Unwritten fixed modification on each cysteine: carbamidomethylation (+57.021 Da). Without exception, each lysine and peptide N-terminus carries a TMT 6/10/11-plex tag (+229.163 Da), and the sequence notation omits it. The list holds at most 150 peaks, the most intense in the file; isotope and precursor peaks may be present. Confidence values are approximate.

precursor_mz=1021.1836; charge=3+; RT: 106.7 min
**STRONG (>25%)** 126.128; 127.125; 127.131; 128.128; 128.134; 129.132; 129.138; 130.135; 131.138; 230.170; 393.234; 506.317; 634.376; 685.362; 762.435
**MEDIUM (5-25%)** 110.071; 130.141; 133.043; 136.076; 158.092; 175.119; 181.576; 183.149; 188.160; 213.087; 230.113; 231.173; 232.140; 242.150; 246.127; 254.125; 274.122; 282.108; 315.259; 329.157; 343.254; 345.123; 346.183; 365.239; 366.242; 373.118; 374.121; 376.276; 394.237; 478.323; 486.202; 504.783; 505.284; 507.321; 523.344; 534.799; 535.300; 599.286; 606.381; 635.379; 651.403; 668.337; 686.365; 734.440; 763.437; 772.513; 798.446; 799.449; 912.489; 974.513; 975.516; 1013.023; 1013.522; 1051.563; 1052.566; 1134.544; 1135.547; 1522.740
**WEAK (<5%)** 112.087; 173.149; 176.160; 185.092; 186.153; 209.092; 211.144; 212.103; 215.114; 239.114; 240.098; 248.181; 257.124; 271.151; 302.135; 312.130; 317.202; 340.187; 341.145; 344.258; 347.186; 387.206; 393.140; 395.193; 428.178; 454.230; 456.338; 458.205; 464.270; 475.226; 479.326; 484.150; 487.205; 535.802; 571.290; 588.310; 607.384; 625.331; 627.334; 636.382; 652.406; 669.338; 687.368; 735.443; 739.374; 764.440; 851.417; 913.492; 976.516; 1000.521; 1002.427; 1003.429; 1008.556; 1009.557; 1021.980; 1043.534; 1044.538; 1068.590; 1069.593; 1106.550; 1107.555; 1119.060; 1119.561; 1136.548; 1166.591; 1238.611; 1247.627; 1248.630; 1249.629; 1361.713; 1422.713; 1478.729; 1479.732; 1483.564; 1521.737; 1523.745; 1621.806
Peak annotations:
175.119: y1 +R
232.140: y2 +G
346.183: y3 +N
475.226: y4 +E
588.310: y5 +L
685.362: y6 +P
798.446: y7 +L
1068.590: y9 +NR
534.799: y9(2+)
851.417: y15(2+)
393.234: b1 +Y
506.317: b2 +L
634.376: b3 +Q
762.435: b4 +Q
974.513: b6 +PD
1134.544: b7 +C
1247.627: b8 +L
158.092: y1-NH3
215.114: y2-NH3
329.157: y3-NH3
668.337: y6-NH3
1051.563: y9-NH3
1166.591: y10-NH3
365.239: a1
478.323: a2
606.381: a3
734.440: a4
1106.550: a7
183.149: internal LP-CO
185.092: internal PD-CO
211.144: internal LP
213.087: internal PD
242.150: internal LQ
246.127: internal CL-CO
257.124: internal QQ
271.151: internal NR
274.122: internal CL
340.187: internal PLE
341.145: internal QPD
373.118: internal PDC
387.206: internal CLL
454.230: internal PLEN
486.202: internal PDCL
599.286: internal PDCLL
112.087: imm R-NH3
133.043: imm C(cam)
136.076: imm Y
230.170: tag ion
126.128: tag reporter
127.125: tag reporter
127.131: tag reporter
128.128: tag reporter
128.134: tag reporter
129.132: tag reporter
129.138: tag reporter
130.135: tag reporter
130.141: tag reporter
131.138: tag reporter
231.173: tag ion 13C
347.186: y3 13C
366.242: a1 13C
374.121: internal PDC 13C
394.237: b1 13C
479.326: a2 13C
487.205: internal PDCL 13C
507.321: b2 13C
535.300: y9(2+) 13C
535.802: y9(2+) 13C2
607.384: a3 13C
635.379: b3 13C
636.382: b3 13C2
669.338: y6-NH3 13C
686.365: y6 13C
687.368: y6 13C2
735.443: a4 13C
763.437: b4 13C
764.440: b4 13C2
799.449: y7 13C
975.516: b6 13C
976.516: b6 13C2
1052.566: y9-NH3 13C
1069.593: y9 13C
1107.555: a7 13C
1135.547: b7 13C
1136.548: b7 13C2
1248.630: b8 13C
1249.629: b8 13C2
ID: YLQQPDCLLVGTNM(+15.99)DNRLPLENGR (almost certain)
PTMs: oxidation on M14 | Molecular formula: C127[13C]4H214N37[15N]O42S2 | Theoretical neutral mass: 3060.5324 Da | Precursor mass error: -1.1 ppm | Share of listed intensity explained: 78% | Backbone bonds with an ion: 16 of 23 | Protein: Glycerol-3-phosphate phosphatase (Pgp, Q8CHP8) | Precursor neutral mass: 3060.529 Da | Residues whose order the peaks leave open: P5-D6, V10-D15, N16-R17

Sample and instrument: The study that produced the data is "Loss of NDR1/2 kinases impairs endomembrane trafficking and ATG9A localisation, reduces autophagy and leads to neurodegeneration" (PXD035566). Source organism: Mus musculus. Proteolytic enzyme: trypsin. Fragmentation by HCD; spectra measured on Orbitrap Eclipse.